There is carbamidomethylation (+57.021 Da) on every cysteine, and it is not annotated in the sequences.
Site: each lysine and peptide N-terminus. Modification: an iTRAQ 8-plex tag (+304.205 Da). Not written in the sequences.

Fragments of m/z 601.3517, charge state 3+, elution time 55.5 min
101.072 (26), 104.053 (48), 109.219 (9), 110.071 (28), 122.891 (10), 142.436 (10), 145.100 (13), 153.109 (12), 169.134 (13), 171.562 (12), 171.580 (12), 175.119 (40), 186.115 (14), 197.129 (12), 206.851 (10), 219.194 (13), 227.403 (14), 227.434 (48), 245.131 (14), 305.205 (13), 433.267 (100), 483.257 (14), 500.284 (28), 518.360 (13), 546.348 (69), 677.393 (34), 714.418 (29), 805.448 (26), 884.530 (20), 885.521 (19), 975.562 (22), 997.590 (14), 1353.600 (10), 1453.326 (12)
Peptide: QLMQLGLLTPVER
Estimated probability: 99%
Modified residues: only the fixed ones | Chemical formula: C73[13C]7H140N21[15N]O22S | Mass error: -5.9 ppm | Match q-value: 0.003 | Neutral mass: 1801.033 Da | Stretches of unproven order: L8-T9, P10-E12
Peak identities:
b1 433.267
b2 546.348
imm. M 104.053
y1 175.119
b3 677.393
y6 714.418
y4 500.284
b4 805.448
imm. Q 101.072
b6 975.562
y8 884.530
internal LM 245.131
y4-NH3 483.257
y9 997.590
a2 518.360
internal PV-CO 169.134
internal PV 197.129

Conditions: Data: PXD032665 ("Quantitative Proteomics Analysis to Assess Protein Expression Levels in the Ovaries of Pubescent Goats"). The sample material stems from Capra hircus. Sample conditions: strain: Anhui white goat; material: ovary; itraq mix: prepubertal and pubertal ovaries. Enzyme: trypsin. The peptides were measured on Q Exactive HF.